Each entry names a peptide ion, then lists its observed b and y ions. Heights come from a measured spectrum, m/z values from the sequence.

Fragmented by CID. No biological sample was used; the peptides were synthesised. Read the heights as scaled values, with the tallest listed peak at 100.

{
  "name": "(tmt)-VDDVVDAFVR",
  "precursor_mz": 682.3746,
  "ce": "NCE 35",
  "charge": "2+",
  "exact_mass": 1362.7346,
  "productMz": [492.293, 872.456, 559.292, 805.457, 444.266, 920.484, 658.361, 943.493, 1035.510, 1090.562, 329.239, 757.429, 1189.630, 607.320, 706.388, 421.256],
  "abundance": [100, 91, 51, 40, 21, 20, 14, 12, 10, 10, 7, 7, 7, 5, 3, 2],
  "ann": ["y4", "b6", "b3", "y7", "b2", "y8", "b4", "b7", "y9", "b8", "b1", "b5", "b9", "y5", "y6", "y3"]
}

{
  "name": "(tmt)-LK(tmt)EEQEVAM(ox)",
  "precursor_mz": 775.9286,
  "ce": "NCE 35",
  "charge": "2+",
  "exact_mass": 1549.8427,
  "productMz": [693.406, 657.887, 608.353, 700.512, 1314.767, 479.802, 543.832, 958.597, 1215.698],
  "abundance": [100, 83, 47, 6, 6, 3, 3, 3, 3],
  "ann": ["b8++", "b7++", "b6++", "b2", "b7", "b4++", "b5++", "b4", "b6"]
}

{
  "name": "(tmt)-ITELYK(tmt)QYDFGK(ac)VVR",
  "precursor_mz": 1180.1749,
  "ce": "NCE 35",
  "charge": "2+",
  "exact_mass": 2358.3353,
  "productMz": [747.451, 1612.899, 994.051, 1093.119, 894.006, 573.345, 1043.585, 806.953, 1153.600, 1025.542, 1206.750, 1510.858, 686.429, 749.440, 1334.808, 1673.921, 849.492, 862.478, 1009.051, 1497.872, 1787.005, 600.383, 837.464, 444.302, 755.933, 958.528, 880.487, 1759.967, 1987.094, 343.254, 543.361, 908.998, 1816.989, 1916.048],
  "abundance": [100, 63, 19, 15, 14, 13, 13, 12, 12, 11, 11, 11, 10, 10, 9, 9, 8, 8, 5, 5, 5, 4, 4, 3, 3, 3, 2, 2, 2, 1, 1, 1, 1, 1],
  "ann": ["y6", "b9", "b12++", "b14++", "y12++", "b3", "b13++", "b9++", "y9", "y8", "b6", "y10", "b4", "b8++", "b7", "y11", "b5", "y7", "y14++", "b8", "y12", "y5", "y11++", "b2", "y10++", "y13++", "b10++", "b10", "b12", "b1", "y4", "b11++", "b11", "y13"]
}

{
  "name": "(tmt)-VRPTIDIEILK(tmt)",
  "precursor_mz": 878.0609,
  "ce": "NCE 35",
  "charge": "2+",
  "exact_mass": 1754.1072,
  "productMz": [911.551, 844.570, 1270.782, 1153.678, 376.276, 602.444, 1379.846, 489.360, 1266.762, 485.340, 959.597, 731.486, 633.885, 577.343, 690.427, 796.524, 1024.635, 635.895, 1072.682, 329.239, 683.440, 1426.883, 456.279, 512.821],
  "abundance": [100, 94, 30, 25, 23, 23, 23, 18, 12, 10, 9, 8, 5, 4, 4, 4, 4, 3, 3, 2, 2, 2, 1, 1],
  "ann": ["b6", "y5", "y9", "b8", "y1", "y3", "b10", "y2", "b9", "b2", "y6", "y4", "b9++", "b8++", "b10++", "b5", "b7", "y9++", "y7", "b1", "b4", "y10", "b6++", "b7++"]
}

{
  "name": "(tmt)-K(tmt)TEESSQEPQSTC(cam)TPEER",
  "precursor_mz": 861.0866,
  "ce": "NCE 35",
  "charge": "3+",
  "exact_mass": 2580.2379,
  "productMz": [689.367, 1204.526, 624.845, 1377.726, 979.415, 801.922, 602.767, 530.257, 1139.549, 473.784, 892.383, 1026.501, 560.816, 791.335, 737.893, 631.305, 304.162, 409.263, 688.476, 517.300, 667.288, 845.438, 975.978, 1333.569, 1248.684, 587.428, 946.561, 1107.474, 1033.593, 1120.625, 817.518, 1635.692, 344.742, 818.349, 947.392, 1461.627],
  "abundance": [100, 74, 39, 29, 25, 21, 20, 19, 15, 12, 12, 12, 11, 11, 10, 9, 8, 7, 7, 6, 6, 6, 6, 6, 5, 4, 4, 4, 3, 3, 2, 2, 1, 1, 1, 1],
  "ann": ["b8++", "y10", "b7++", "b8", "y8", "b10++", "y10++", "y4", "b16++", "b4++", "y7", "b14++", "b6++", "y6", "b9++", "y5", "y2", "b3++", "b2", "b5++", "y11++", "b11++", "b13++", "y11", "b7", "b1", "b4", "y9", "b5", "b6", "b3", "y14", "b2++", "y14++", "y16++", "y12"]
}

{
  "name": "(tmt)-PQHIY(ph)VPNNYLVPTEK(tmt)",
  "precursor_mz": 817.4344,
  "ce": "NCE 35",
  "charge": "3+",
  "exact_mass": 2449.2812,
  "productMz": [874.442, 703.419, 768.366, 824.908, 702.390, 802.487, 1047.523, 376.276, 686.834, 915.571, 705.424, 474.731, 592.340, 629.813, 873.439, 1258.618, 458.289, 606.366, 751.924, 922.969, 948.454, 1038.014, 1062.540, 1078.635, 505.318, 539.821, 572.791, 1403.773],
  "abundance": [100, 80, 49, 29, 21, 21, 21, 9, 8, 7, 5, 3, 3, 3, 3, 3, 2, 2, 2, 2, 2, 2, 2, 2, 1, 1, 1, 1],
  "ann": ["b12++", "y4", "b10++", "b11++", "y10++", "y5", "b6", "y1", "b9++", "y6", "b4", "b5++", "b3", "b8++", "y12++", "b8", "y6++", "y3", "y11++", "b13++", "b5", "b15++", "y15++", "y7", "y2", "y7++", "b7++", "y10"]
}

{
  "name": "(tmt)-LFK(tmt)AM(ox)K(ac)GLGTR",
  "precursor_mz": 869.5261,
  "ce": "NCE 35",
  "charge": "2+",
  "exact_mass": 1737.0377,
  "productMz": [847.581, 698.403, 343.254, 918.618, 503.294, 820.435, 673.399, 782.470, 891.472, 1395.798, 333.188, 490.323, 1563.933, 703.436, 1235.759, 1248.730, 731.946, 1405.864, 618.383, 446.272, 1065.653, 1462.886, 1292.780, 533.330, 624.868, 276.167],
  "abundance": [100, 44, 39, 37, 35, 33, 32, 32, 26, 25, 19, 19, 18, 16, 14, 13, 11, 10, 9, 8, 8, 5, 4, 3, 3, 1],
  "ann": ["b3", "y10++", "b1", "b4", "y5", "y7", "y6", "b10++", "y8", "y10", "y3", "b2", "b10", "b8++", "b6", "y9", "b9++", "b8", "b6++", "y4", "b5", "b9", "b7", "b5++", "y9++", "y2"]
}